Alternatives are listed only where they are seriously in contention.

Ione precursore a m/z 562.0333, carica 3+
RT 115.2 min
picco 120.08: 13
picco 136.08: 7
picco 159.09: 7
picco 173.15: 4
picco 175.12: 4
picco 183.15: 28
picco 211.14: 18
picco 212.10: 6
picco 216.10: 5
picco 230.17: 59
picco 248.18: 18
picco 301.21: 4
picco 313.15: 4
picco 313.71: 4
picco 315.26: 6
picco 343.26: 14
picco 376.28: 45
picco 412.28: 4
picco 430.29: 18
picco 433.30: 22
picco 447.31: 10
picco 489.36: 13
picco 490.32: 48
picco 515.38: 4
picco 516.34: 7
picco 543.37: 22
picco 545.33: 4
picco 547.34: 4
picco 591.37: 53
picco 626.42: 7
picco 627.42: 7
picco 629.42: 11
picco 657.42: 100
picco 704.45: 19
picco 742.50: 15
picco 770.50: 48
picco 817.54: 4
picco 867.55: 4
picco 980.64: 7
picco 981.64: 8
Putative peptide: (tmt)-LSLNIPIITGGK(tmt) - confident, 99%
Mods: a TMT 6/10/11-plex tag on the N-terminus and a TMT 6/10/11-plex tag on K12
Elemental formula: C72[13C]8H140N16[15N]2O20
Mass error: +4.8 ppm
Matched intensity: 82%
Backbone bonds with an ion: 11 of 11
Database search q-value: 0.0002
Source protein: Ras-specific guanine nucleotide-releasing factor 1 (Rasgrf1, P27671)
Species: Mus musculus
Measured neutral mass: 1683.078 Da
Order not fixed by the main ion series: none
Marked peaks:
  183.15 int(IP-CO)
  211.14 int(IP)
  216.10 int(TGG)
  230.17 whole tag
  315.26 a1+
  343.26 b1+
  376.28 y1+
  412.28 b2-H2O+
  430.29 b2+
  433.30 y2+
  490.32 y3+
  515.38 a3+
  543.37 b3+
  591.37 y4+
  629.42 a4+
  657.42 b4+
  704.45 y5+
  742.50 a5+
  770.50 b5+
  817.54 y6+
  867.55 b6+
  980.64 b7+
  981.64 b7+ isotope

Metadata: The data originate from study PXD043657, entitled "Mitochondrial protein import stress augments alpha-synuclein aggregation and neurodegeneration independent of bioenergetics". Origin (species): Mus musculus. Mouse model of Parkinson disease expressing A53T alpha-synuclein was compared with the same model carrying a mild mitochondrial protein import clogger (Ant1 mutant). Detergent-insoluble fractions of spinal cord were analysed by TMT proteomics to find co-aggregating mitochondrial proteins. Sample details: material: spinal cord, Triton X-100 insoluble fraction; extract: 0.5% Triton X-100 insoluble fraction. For digestion, trypsin was used. Instrument of acquisition: Orbitrap Fusion Lumos.